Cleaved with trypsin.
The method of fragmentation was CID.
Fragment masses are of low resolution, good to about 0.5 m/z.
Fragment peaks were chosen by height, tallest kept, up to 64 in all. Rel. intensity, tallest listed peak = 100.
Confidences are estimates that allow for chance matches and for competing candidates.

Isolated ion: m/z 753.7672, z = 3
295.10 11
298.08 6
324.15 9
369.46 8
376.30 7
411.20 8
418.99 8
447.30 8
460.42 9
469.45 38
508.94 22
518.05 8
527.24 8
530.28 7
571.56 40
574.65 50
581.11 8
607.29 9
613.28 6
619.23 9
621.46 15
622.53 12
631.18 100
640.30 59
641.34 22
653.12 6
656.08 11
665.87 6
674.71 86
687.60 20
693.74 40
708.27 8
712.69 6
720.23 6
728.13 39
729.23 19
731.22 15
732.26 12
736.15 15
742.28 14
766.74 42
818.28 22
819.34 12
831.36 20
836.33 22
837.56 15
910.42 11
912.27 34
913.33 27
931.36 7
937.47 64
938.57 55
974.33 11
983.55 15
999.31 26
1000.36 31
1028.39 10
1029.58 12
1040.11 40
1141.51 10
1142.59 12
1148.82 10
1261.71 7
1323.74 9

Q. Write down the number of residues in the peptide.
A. Length: 19 residues.

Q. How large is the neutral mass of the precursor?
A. That works out to 2258.280 Da: (m/z − 1.00728) × 3.

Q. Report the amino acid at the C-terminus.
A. Tyrosine (Y).

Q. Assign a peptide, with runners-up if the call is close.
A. [TMT6plex]-TPVLPVTPILSPSFSAQLY, confident, 99%

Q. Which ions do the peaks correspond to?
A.
m/z 295.10: y2
m/z 527.24: b3
m/z 574.65: b9^2+
m/z 581.11: y5
m/z 631.18: b10^2+
m/z 640.30: b4
m/z 641.34: b4 isotope
m/z 674.71: b11^2+
m/z 728.13: y6
m/z 729.23: y6 isotope
m/z 766.74: b13^2+
m/z 836.33: b6
m/z 912.27: y8
m/z 937.47: b7
m/z 999.31: y9
m/z 1040.11: b18^2+

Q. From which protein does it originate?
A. Phosphatidylinositol 4-phosphate 3-kinase C2 domain-containing subunit alpha (PIK3C2A, O00443), residues 114 to 132.

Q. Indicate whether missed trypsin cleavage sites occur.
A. Missed cleavages: none.